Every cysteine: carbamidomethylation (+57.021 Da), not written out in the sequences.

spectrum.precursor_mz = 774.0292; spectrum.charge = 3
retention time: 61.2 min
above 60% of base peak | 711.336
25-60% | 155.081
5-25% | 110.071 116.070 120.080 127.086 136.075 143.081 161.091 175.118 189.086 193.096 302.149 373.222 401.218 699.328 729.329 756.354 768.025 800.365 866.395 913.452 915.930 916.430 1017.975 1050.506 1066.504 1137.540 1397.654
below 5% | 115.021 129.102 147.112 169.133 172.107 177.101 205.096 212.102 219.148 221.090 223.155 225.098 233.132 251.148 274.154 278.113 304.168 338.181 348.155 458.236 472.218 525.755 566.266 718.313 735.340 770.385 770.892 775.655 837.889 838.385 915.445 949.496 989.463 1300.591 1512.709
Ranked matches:
1) STPGFVGYNPYSHLAYNNYR (confident)
PTMs: none | Calculated mass: 2319.0709 Da | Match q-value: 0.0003 | Source protein: SWI/SNF-related matrix-associated actin-dependent regulator of chromatin subfamily E member 1 (SMARCE1, Q969G3) | Location: 21-40 | Organism: Homo sapiens | Precursor neutral mass: 2319.066 Da
Explained peaks: {"immonium H": 110.071, "immonium F": 120.080, "internal-PG-CO": 127.086, "immonium Y": 136.075, "internal-PG": 155.081, "a_2+": 161.091, "y_1+": 175.118, "internal-GF-CO": 177.101, "b_2+": 189.086, "internal-GY-CO": 193.096, "internal-GF": 205.096, "internal-NP": 212.102, "internal-GY": 221.090, "internal-HL-CO": 223.155, "internal-SH": 225.098, "internal-HL": 251.148, "internal-YN": 278.113, "internal-PGF": 302.149, "y_2+": 338.181, "internal-PYS": 348.155, "internal-PGFV": 401.218, "internal-PGFVG": 458.236, "b_5-H2O+": 472.218, "y_8++": 525.755, "y_4+": 566.266, "y_11++": 699.328, "y_18+++": 711.336, "y_5+": 729.329, "y_12++": 756.354, "precursor-H2O+++": 768.025, "y_6+": 800.365, "y_13++": 837.889, "y_13++ M+1": 838.385, "y_14++": 866.395, "y_7+": 913.452, "y_15++": 915.930, "y_15++ M+1": 916.430, "y_16++": 989.463, "y_17++": 1017.975, "y_8+": 1050.506, "y_18++": 1066.504, "y_9+": 1137.540, "y_10+": 1300.591, "y_11+": 1397.654}

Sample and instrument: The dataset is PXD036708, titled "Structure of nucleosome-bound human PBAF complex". Sample organism: Homo sapiens. Sample details: strain: Expi293F; material: purified recombinant PBAF complex bound to acetylated nucleosome; treatment: DSS cross-linking with ADP-BeF3. Digestion was done with trypsin. Measured on Q Exactive (HCD).